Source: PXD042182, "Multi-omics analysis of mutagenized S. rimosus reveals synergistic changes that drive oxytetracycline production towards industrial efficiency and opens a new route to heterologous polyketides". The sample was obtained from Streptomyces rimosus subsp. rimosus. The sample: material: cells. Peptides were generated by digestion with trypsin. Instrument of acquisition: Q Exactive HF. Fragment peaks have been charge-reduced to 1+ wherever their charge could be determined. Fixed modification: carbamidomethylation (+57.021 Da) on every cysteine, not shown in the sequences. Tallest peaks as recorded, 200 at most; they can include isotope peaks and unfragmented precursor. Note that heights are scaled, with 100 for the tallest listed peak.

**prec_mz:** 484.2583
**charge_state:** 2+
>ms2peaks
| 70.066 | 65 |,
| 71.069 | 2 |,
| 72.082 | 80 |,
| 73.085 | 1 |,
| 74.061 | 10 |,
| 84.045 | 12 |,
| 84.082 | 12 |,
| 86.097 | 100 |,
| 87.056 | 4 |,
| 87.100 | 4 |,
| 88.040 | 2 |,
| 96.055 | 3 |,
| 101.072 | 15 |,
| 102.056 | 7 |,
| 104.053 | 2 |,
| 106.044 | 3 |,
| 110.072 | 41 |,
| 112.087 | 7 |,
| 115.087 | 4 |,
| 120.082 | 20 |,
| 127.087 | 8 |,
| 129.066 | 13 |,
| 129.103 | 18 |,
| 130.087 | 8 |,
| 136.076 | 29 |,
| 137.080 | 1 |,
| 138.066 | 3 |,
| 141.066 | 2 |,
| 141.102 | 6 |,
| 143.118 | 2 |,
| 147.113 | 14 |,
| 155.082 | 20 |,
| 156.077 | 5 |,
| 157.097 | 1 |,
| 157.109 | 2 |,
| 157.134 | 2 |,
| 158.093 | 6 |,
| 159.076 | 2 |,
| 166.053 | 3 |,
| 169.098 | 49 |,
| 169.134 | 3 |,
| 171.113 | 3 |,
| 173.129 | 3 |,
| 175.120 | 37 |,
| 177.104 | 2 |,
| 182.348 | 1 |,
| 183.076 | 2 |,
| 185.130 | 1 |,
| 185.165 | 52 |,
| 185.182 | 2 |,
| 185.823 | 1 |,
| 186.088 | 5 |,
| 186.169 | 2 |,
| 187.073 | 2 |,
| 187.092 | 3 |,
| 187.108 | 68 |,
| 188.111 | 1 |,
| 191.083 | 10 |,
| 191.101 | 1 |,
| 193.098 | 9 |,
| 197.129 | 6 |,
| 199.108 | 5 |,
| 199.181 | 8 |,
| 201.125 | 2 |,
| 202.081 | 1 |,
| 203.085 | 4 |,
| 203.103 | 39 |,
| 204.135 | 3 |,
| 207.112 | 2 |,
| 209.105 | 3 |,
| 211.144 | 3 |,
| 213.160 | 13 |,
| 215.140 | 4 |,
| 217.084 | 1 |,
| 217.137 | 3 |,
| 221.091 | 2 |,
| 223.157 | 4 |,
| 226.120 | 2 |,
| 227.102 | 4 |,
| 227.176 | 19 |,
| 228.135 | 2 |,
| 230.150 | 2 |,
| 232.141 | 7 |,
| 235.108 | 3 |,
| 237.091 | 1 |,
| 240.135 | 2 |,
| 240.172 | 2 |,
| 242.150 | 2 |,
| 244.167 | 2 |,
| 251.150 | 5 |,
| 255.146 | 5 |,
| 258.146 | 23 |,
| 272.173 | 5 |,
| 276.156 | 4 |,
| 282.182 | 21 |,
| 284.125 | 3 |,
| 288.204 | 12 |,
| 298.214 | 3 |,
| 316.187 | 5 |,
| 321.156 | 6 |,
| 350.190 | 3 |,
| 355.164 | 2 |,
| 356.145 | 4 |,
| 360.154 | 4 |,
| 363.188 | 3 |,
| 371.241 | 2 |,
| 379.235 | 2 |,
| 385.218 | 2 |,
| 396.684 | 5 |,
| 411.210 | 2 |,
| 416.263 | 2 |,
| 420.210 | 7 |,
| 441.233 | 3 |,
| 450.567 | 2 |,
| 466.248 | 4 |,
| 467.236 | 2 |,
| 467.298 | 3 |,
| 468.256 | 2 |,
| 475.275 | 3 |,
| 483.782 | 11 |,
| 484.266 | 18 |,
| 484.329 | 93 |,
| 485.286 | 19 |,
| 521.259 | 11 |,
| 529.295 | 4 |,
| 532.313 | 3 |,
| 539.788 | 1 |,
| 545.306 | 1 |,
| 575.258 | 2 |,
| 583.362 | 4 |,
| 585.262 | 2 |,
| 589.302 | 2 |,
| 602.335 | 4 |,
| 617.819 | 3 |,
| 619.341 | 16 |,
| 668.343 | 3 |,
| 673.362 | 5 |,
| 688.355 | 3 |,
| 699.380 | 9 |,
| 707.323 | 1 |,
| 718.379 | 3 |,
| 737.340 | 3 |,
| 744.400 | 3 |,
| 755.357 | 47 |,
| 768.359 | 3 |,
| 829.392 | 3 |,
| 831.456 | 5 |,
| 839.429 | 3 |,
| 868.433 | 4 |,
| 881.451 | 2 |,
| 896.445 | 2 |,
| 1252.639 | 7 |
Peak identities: 72.08 -> Imm-V | 73.09 -> Imm-V isotope | 74.06 -> Imm-T | 84.05 -> Imm-E-H2O | 84.08 -> Imm-K-NH3 | 86.10 -> Imm-L/I | 87.10 -> Imm-L/I isotope | 102.06 -> Imm-E | 120.08 -> Imm-F | 129.10 -> y1-H2O | 130.09 -> y1-NH3 | 147.11 -> y1 | 185.17 -> a2 | 213.16 -> b2 | 258.15 -> y2-H2O | 276.16 -> y2 | 282.18 -> b3-H2O | 363.19 -> y3 | 420.21 -> y4 | 521.26 -> y5 | 755.36 -> y7
Sequence: VISFTGSEK - high
Molecular formula: C43H70N10O15
Monoisotopic mass: 966.5022 Da
Bonds covered: 6 of 8
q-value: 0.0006
Measured neutral mass: 966.502 Da
Order not shown by the fragments: V1-I2, S3-F4